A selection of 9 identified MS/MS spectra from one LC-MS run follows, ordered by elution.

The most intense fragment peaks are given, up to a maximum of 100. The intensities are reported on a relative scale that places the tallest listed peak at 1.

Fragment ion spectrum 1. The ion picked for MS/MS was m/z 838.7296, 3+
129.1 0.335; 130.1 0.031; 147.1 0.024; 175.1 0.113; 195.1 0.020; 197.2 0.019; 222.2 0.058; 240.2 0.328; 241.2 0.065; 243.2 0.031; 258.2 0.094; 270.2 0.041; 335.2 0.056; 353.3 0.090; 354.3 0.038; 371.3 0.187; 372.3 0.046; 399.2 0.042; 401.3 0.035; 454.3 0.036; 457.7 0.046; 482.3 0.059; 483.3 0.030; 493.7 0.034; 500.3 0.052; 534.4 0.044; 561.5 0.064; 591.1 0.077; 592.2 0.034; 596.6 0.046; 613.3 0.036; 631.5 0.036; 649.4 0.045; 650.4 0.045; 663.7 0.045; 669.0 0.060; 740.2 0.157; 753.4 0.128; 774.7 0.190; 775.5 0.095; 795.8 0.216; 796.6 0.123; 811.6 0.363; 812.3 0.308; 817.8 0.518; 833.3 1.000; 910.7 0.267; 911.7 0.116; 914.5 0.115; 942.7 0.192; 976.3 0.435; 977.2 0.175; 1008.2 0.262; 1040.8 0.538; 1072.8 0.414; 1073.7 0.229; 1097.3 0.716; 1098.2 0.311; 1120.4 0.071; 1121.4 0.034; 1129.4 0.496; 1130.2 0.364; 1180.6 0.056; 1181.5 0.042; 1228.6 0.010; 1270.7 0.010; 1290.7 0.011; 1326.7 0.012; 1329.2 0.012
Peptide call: EKLEMEM(ox)EAARHEHQVMLMR (prob. 98%)
Fragment matches: 175.1 = y1 +R, 649.4 = y5, 914.5 = y7 +HQ, 457.7 = y7^2, 1180.6 = y9 +HE, 669.0 = y10^2 +R, 740.2 = y12^2 +AA, 942.7 = y15^2 +EM(ox)E, 1008.2 = y16^2 +M, 1072.8 = y17^2 +E, 1129.4 = y18^2 +L, 753.4 = y18^3, 258.2 = b2 +EK, 371.3 = b3 +L, 500.3 = b4 +E, 454.3 = b7^2 +MEM(ox), 401.3 = y3-H2O, 240.2 = b2-H2O, 353.3 = b3-H2O, 482.3 = b4-H2O, 613.3 = b5-H2O, 372.3 = b3 isotope, 1181.5 = y9 isotope

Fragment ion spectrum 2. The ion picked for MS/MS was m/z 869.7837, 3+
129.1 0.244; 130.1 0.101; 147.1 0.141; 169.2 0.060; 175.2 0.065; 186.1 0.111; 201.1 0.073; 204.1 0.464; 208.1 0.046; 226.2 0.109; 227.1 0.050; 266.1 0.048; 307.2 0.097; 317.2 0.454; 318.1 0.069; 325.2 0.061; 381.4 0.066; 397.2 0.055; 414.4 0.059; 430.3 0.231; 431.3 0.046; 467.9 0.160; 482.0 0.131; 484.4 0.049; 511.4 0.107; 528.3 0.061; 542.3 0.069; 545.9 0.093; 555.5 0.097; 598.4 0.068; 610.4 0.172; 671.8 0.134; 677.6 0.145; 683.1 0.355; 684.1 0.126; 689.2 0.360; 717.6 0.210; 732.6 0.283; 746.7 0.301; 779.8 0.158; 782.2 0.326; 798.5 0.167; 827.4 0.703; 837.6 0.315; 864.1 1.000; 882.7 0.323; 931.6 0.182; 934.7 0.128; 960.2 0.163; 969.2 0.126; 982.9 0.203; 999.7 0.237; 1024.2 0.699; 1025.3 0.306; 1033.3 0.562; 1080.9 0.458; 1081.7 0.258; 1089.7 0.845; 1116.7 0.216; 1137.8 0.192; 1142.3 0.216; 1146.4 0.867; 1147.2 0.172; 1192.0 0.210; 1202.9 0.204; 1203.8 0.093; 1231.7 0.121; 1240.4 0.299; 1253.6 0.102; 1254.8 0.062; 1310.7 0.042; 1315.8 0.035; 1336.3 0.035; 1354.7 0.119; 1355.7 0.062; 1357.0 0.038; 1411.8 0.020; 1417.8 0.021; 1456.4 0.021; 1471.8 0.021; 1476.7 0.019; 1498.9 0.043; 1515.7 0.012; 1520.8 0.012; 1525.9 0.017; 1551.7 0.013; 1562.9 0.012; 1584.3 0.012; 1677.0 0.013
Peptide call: KPVGEVHSQFSTGHANSPCTIIIGK (prob. 99%)
Fragment matches: 147.1 = y1 +K, 204.1 = y2 +G, 317.2 = y3 +I, 430.3 = y4 +I, 931.6 = y9, 1116.7 = y11 +AN, 1253.6 = y12 +H, 1310.7 = y13 +G, 1411.8 = y14 +T, 1498.9 = y15 +S, 999.7 = y19^2, 1142.3 = y22^2 +GEV, 1192.0 = y23^2 +V, 1240.4 = y24^2 +P, 827.4 = y24^3, 226.2 = b2 +KP, 325.2 = b3 +V, 511.4 = b5 +GE, 610.4 = b6 +V, 482.0 = b9^2 +HSQ, 555.5 = b10^2 +F, 1354.7 = b13 +STG, 746.7 = b14^2 +H, 1562.9 = b15 +A, 782.2 = b15^2, 1677.0 = b16 +N, 882.7 = b17^2 +S, 982.9 = b19^2 +PC, 1033.3 = b20^2 +T, 689.2 = b20^3, 1089.7 = b21^2 +I, 1146.4 = b22^2 +I, 1202.9 = b23^2 +I, 129.1 = y1-H2O, 186.1 = y2-H2O, 208.1 = b2-H2O, 307.2 = b3-H2O, 1024.2 = b20-H2O^2, 864.1 = p-H2O^3, 431.3 = y4 isotope, 1254.8 = y12 isotope, 1355.7 = b13 isotope

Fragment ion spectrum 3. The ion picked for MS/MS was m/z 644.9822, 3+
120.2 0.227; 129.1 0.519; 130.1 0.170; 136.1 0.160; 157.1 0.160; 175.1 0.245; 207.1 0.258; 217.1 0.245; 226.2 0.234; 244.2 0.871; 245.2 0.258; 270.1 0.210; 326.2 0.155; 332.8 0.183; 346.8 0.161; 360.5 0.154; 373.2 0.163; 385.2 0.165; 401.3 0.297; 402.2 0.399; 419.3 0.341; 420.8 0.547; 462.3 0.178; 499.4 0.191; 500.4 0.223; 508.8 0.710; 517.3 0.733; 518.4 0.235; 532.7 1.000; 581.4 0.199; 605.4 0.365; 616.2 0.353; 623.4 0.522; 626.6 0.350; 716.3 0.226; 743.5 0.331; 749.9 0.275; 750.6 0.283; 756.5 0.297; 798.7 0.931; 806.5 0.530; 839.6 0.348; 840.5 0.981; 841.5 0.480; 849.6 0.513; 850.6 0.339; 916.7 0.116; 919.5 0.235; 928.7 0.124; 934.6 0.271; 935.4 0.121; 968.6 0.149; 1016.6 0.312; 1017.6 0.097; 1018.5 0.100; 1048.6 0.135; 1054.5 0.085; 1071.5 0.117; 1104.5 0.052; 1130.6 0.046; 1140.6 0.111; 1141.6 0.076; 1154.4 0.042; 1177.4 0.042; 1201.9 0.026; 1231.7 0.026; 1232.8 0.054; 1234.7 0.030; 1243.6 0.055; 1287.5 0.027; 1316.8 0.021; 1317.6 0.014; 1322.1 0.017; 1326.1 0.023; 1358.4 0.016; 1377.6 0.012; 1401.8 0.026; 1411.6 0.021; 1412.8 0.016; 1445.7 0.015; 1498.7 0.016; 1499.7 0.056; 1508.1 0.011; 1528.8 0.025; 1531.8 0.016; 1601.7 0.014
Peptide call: FSCPPNFTAKPPASESPR (prob. 99%)
Fragment matches: 175.1 = y1 +R, 743.5 = y7, 840.5 = y8 +P, 420.8 = y8^2, 968.6 = y9 +K, 1140.6 = y11 +TA, 1401.8 = y13 +NF, 1498.7 = y14 +P, 749.9 = y14^2, 500.4 = y14^3, 798.7 = y15^2 +P, 532.7 = y15^3, 849.6 = y16^2 +C, 1445.7 = b14, 157.1 = y1-H2O, 217.1 = b2-H2O, 207.1 = a2, 841.5 = y8 isotope, 1141.6 = y11 isotope

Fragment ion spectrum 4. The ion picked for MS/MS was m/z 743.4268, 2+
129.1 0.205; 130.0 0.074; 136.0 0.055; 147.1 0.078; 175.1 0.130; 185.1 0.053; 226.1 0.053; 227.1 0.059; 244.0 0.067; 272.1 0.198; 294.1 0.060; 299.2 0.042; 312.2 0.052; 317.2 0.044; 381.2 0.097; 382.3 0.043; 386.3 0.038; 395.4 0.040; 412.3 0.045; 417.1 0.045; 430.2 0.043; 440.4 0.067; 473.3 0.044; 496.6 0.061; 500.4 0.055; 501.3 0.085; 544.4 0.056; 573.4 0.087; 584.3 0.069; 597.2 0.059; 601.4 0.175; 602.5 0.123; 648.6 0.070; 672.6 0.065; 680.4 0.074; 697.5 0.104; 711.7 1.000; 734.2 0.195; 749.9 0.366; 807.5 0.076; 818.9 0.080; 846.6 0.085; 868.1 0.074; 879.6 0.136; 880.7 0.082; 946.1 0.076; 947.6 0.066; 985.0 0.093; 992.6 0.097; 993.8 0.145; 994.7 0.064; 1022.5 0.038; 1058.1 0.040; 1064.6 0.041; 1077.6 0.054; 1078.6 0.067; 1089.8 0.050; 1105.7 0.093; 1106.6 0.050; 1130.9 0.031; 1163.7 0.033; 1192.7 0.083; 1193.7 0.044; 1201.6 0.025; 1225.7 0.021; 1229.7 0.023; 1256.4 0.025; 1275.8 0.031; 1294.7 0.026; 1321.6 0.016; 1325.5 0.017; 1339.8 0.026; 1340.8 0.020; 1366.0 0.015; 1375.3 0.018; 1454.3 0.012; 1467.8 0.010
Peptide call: LAARQPIELLSM(ox)K (prob. 99%)
Fragment matches: 147.1 = y1 +K, 294.1 = y2 +M(ox), 381.2 = y3 +S, 185.1 = b2 +LA, 412.3 = b4 +AR, 879.6 = b8, 992.6 = b9 +L, 1105.7 = b10 +L, 1192.7 = b11 +S, 1339.8 = b12 +M(ox), 129.1 = y1-H2O, 395.4 = b4-NH3, 1077.6 = a10, 734.2 = p-H2O^2, 880.7 = b8 isotope, 1106.6 = b10 isotope, 1193.7 = b11 isotope, 1340.8 = b12 isotope

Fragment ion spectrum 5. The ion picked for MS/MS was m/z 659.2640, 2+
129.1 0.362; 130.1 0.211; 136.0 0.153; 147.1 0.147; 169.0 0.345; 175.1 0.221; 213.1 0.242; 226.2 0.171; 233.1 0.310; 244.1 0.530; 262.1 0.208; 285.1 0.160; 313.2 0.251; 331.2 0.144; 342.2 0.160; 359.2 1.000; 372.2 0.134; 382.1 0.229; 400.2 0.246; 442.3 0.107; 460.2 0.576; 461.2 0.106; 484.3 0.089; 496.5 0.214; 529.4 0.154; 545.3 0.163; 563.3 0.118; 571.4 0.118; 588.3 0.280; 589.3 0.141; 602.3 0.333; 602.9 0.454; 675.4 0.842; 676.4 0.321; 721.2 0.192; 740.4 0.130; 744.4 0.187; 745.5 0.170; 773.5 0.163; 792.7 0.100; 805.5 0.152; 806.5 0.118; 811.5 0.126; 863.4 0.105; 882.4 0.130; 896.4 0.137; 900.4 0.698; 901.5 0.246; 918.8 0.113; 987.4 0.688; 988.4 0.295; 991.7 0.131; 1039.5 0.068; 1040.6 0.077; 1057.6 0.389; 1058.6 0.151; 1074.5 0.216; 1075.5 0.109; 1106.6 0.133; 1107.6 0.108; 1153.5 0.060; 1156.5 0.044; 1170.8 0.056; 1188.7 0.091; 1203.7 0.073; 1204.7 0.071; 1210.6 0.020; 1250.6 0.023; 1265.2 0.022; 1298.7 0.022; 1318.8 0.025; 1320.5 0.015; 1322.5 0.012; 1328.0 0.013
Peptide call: ENSYRCEECGK (prob. 98%)
Fragment matches: 147.1 = y1 +K, 987.4 = y8, 1074.5 = y9 +S, 1188.7 = y10 +N, 244.1 = b2 +EN, 331.2 = b3 +S, 882.4 = b7, 129.1 = y1-H2O, 226.2 = b2-H2O, 313.2 = b3-H2O, 1153.5 = b10-H2O, 136.0 = Imm-Y, 988.4 = y8 isotope, 1075.5 = y9 isotope

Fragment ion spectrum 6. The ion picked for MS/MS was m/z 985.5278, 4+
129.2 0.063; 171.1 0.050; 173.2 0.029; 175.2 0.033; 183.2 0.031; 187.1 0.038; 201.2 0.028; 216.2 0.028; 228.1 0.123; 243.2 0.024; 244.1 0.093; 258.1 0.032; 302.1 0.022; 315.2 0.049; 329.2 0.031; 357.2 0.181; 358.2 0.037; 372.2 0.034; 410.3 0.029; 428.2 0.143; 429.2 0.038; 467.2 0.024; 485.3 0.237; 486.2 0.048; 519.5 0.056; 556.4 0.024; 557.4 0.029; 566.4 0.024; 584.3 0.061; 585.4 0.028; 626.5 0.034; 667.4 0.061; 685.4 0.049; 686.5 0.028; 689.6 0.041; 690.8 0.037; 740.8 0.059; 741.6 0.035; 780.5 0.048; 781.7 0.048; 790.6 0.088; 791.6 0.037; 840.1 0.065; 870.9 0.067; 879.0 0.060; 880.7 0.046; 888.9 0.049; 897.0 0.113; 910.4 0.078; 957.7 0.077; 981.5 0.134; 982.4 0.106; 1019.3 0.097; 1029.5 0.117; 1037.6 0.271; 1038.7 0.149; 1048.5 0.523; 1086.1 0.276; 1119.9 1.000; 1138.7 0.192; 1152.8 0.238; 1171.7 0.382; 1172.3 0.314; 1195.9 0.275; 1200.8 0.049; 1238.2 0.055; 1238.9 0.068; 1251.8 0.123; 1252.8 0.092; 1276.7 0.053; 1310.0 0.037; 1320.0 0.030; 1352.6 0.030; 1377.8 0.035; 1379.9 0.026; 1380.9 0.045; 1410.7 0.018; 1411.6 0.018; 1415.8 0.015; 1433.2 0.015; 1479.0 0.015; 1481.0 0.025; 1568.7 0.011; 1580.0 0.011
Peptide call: (ac)-AGGEAGVTLGQPHLSRQDLTTLDVTKLTPLSHEVISR (prob. 99%)
Fragment matches: 175.2 = y1 +R, 1037.6 = y9, 519.5 = y9^2, 1138.7 = y10 +T, 1251.8 = y11 +L, 626.5 = y11^2, 1379.9 = y12 +K, 1481.0 = y13 +T, 1580.0 = y14 +V, 790.6 = y14^2, 1119.9 = y20^2, 171.1 = b2 +(ac)-AG, 228.1 = b3 +G, 357.2 = b4 +E, 428.2 = b5 +A, 485.3 = b6 +G, 584.3 = b7 +V, 685.4 = b8 +T, 897.0 = b26^3, 244.1 = y2-H2O, 410.3 = b5-H2O, 467.2 = b6-H2O, 667.4 = b8-H2O, 780.5 = b9-H2O, 329.2 = a4, 556.4 = a7, 1171.7 = y32^3 or b23-H2O^2, 981.5 = p-H2O^4, 429.2 = b5 isotope, 486.2 = b6 isotope, 686.5 = b8 isotope, 1038.7 = y9 isotope, 1252.8 = y11 isotope

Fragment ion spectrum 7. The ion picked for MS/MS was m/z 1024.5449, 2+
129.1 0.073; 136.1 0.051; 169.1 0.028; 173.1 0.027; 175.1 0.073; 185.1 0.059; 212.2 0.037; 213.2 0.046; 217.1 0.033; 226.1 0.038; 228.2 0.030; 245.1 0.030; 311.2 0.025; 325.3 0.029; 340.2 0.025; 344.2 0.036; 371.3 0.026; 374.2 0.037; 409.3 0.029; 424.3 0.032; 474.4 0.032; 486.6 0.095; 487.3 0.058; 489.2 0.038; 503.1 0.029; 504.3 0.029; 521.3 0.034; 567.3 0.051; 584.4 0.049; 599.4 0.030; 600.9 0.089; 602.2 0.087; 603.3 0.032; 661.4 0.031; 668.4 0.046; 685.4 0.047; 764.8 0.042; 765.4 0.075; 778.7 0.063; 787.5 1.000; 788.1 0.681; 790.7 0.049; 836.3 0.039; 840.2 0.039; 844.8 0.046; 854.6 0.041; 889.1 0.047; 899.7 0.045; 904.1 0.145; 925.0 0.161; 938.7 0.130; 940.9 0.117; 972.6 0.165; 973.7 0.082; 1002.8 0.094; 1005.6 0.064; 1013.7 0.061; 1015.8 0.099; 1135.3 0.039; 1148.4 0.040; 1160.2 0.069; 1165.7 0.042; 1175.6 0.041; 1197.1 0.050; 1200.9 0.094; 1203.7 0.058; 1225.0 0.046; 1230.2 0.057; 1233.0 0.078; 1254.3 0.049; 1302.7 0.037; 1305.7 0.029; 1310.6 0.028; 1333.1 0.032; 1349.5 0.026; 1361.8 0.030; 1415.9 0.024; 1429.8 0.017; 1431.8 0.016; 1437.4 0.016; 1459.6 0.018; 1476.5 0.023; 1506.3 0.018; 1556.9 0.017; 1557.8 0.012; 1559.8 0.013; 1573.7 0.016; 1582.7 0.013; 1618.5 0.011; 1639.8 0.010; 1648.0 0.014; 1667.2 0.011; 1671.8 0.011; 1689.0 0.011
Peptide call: VLFDPFELDTSVTPGRVR (prob. 99%)
Fragment matches: 175.1 = y1 +R, 487.3 = y4 +GRV, 584.4 = y5 +P, 685.4 = y6 +T, 972.6 = y9 +TSV, 486.6 = y9^2, 1200.9 = y11 +LD, 600.9 = y11^2, 787.5 = y14^2 +PFE, 213.2 = b2 +VL, 567.3 = y5-NH3, 668.4 = y6-NH3, 854.6 = y8-NH3, 185.1 = a2, 1015.8 = p-H2O^2, 973.7 = y9 isotope

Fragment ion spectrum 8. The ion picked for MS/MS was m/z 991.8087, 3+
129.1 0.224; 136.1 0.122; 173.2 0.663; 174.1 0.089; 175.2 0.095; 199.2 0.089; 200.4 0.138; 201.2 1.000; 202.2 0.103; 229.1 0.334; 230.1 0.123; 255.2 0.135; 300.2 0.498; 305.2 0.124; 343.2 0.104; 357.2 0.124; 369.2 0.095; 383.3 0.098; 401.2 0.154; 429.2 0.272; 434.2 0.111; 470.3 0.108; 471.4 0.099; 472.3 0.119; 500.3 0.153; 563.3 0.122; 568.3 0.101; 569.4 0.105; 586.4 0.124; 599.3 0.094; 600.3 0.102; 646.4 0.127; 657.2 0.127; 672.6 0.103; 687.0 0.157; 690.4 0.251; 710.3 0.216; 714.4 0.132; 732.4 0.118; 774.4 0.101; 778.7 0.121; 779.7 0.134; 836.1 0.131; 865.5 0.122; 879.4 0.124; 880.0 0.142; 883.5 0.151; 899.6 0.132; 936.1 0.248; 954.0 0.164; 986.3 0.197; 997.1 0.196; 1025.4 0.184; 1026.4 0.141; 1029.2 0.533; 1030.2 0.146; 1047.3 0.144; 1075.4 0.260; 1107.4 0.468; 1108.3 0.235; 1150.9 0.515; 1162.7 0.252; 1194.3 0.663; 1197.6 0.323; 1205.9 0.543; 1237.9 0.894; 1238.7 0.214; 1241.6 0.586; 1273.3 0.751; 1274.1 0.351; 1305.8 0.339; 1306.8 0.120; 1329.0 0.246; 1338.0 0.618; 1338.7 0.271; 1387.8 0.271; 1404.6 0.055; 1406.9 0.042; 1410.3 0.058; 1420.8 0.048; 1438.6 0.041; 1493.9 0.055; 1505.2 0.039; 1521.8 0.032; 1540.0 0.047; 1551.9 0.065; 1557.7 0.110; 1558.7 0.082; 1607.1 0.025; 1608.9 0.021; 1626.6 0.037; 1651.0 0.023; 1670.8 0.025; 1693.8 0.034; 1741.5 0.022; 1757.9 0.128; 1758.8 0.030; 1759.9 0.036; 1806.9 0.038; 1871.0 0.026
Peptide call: SLVEASSSGVSVLSLCEKGDAMIM(ox)EETGK (prob. 95%)
Fragment matches: 305.2 = y3 +TGK, 434.2 = y4 +E, 563.3 = y5 +E, 710.3 = y6 +M(ox), 1025.4 = y9 +AMI, 1197.6 = y11 +GD, 599.3 = y11^2, 1557.7 = y14 +CEK, 779.7 = y14^2, 1670.8 = y15 +L, 836.1 = y15^2, 1757.9 = y16 +S, 879.4 = y16^2, 1871.0 = y17 +L, 936.1 = y17^2, 1029.2 = y19^2 +SV, 1107.4 = y21^2 +GV, 1150.9 = y22^2 +S, 1194.3 = y23^2 +S, 1237.9 = y24^2 +S, 1273.3 = y25^2 +A, 1338.0 = y26^2 +E, 201.2 = b2 +SL, 300.2 = b3 +V, 429.2 = b4 +E, 500.3 = b5 +A, 1205.9 = b24^2, 129.1 = y1-H2O, 569.4 = b6-H2O, 1759.9 = b18-NH3, 173.2 = a2, 472.3 = a5, 646.4 = a7, 1026.4 = y9 isotope, 1558.7 = y14 isotope, 1758.8 = y16 isotope

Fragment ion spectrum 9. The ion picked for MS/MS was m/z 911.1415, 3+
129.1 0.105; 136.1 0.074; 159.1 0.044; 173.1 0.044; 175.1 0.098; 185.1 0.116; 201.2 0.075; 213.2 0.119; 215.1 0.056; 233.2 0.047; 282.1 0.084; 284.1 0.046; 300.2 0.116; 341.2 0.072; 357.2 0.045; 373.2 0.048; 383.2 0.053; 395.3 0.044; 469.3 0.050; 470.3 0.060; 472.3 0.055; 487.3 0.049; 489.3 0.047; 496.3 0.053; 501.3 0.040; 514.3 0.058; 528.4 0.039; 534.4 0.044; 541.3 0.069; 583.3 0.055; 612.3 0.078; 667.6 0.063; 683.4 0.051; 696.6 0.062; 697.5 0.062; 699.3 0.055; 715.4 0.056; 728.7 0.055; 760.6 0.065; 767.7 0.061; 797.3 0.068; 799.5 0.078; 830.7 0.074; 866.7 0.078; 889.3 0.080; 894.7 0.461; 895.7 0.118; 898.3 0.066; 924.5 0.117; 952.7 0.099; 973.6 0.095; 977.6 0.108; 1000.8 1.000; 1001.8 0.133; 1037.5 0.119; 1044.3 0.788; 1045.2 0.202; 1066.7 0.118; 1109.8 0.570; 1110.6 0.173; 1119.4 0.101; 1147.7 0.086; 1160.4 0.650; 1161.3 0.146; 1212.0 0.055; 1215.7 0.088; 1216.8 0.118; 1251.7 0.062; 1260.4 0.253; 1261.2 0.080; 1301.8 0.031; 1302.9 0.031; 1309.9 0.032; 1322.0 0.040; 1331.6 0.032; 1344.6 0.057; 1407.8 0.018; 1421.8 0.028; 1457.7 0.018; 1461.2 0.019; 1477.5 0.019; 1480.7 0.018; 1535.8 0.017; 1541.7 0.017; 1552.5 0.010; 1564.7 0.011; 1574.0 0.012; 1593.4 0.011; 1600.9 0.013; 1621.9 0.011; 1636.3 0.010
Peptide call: VLSLTMSPDGATVASAAADETLRLWR (prob. 90%)
Fragment matches: 175.1 = y1 +R, 973.6 = y7, 1301.8 = y11, 830.7 = y15^2, 894.7 = y17^2 +GA, 1000.8 = y19^2 +PD, 1044.3 = y20^2 +S, 1109.8 = y21^2 +M, 1160.4 = y22^2 +T, 1216.8 = y23^2 +L, 1260.4 = y24^2 +S, 213.2 = b2 +VL, 300.2 = b3 +S, 514.3 = b5 +LT, 282.1 = b3-H2O, 395.3 = b4-H2O, 496.3 = b5-H2O, 185.1 = a2, 159.1 = Imm-W, 1302.9 = y11 isotope

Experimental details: Biological source: Homo sapiens. The study asks which proteins associate with the CTP synthetase CTPS1. GFP-tagged CTPS1 or GFP alone was stably expressed in CTPS1-knockout HEK293T cells and pulled down with anti-GFP beads for interactor identification by LC-MS/MS, with four independent samples per bait. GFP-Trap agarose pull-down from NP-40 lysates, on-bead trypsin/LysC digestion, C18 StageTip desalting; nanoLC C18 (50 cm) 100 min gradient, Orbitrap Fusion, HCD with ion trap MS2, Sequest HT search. Conditions of this sample: strain: HEK293T; material: cells; extract: GFP-Trap immunoprecipitate, on-bead tryptic digest. Digestion enzyme: trypsin. Spectra were acquired by HCD fragmentation; the instrument was Orbitrap Fusion. Fragment masses are of low resolution, good to about 0.5 m/z.